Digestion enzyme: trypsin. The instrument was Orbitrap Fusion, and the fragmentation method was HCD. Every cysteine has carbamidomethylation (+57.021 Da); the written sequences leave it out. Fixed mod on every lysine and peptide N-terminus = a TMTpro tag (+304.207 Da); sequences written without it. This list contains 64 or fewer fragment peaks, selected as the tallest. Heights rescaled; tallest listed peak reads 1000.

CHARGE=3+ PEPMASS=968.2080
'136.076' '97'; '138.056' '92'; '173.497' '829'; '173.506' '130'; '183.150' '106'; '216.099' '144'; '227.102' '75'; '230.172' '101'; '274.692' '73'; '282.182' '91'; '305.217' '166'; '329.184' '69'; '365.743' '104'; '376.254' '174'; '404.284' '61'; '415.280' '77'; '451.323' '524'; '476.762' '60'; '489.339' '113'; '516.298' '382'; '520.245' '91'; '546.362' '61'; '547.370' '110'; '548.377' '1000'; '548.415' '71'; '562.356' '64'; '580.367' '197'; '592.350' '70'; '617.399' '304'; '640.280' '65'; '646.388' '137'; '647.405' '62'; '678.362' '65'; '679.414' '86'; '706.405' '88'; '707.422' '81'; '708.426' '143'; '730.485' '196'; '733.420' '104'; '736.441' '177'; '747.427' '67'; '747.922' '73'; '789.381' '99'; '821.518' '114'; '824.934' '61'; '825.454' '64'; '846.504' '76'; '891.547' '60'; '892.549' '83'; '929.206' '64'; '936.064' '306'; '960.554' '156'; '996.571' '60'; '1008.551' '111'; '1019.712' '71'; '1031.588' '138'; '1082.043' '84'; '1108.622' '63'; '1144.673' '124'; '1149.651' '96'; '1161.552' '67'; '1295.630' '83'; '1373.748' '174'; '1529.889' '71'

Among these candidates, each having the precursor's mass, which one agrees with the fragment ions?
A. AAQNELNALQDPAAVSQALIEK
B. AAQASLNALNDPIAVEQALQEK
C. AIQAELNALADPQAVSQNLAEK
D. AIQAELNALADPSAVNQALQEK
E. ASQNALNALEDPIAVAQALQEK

Answer: B (AAQASLNALNDPIAVEQALQEK).

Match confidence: 0.99
Ions assigned:
y1	451.323
y2	580.367
y3	708.426
y4	821.518
y5	892.549
y7	1149.651
y11	1529.889
b1	376.254
b4	646.388
b5	733.420
b6	846.504
b7	960.554
b8	1031.588
b9	1144.673
b11	1373.748
y2-H2O	562.356
internal PIA	282.182
tag ion	305.217